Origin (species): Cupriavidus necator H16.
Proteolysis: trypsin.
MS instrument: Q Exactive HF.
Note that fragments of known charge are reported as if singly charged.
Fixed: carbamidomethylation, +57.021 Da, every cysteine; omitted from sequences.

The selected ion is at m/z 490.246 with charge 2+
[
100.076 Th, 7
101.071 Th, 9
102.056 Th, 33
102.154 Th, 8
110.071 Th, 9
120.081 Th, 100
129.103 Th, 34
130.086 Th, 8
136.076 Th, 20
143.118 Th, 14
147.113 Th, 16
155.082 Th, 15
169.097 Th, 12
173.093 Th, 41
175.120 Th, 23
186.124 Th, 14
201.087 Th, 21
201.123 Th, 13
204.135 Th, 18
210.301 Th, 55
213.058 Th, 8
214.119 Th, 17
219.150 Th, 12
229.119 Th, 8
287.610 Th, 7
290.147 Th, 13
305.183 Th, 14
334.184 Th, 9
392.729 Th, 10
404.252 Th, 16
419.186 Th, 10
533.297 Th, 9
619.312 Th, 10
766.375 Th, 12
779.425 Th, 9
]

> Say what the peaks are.
y1 +R (175.120); y2 +D (290.147); y3 +E (419.186); y5 +TV (619.312); y6 +F (766.375); b2 +VN (214.119); a2 (186.124); E immonium (102.056); F immonium (120.081)

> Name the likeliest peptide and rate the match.
VNFTVEDR
Assignment confidence: high

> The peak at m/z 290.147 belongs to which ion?
The ion observed at m/z 290.147 is y2. It represents the last 2 residues (DR), charge 1+.